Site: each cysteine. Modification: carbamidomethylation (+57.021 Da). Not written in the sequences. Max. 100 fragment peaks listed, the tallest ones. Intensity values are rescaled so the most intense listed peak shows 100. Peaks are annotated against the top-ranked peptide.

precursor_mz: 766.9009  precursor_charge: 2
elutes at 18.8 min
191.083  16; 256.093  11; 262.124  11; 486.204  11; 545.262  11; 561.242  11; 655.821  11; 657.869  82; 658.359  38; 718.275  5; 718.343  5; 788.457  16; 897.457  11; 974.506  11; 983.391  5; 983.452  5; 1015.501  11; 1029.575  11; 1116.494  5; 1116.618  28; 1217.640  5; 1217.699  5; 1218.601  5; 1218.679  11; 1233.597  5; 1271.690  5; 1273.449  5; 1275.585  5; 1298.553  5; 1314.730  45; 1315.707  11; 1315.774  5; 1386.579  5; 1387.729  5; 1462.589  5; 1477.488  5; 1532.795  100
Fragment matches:
ion	m/z
y7	788.457
y10 +GAL	1029.575
y11 +S	1116.618
y13 +PT	1314.730
y13²⁺	657.869
b6	561.242
b13	1271.690
b5-H2O	486.204
a2	191.083
precursor	1532.795
Candidates:
1. SMPTSGALDLVAKDK, probability 90%
Chemical formula: C65H113N17O23S
Calculated mass: 1531.7916 Da
Precursor error: -2.8 ppm
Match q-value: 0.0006

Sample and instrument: Conditions of this sample: organism: Schwanniomyces etchellsii; strain: CECT 11406; material: yeast cells. Peptides were produced with trypsin as the protease. Mass spectrometer used: TripleTOF 6600+.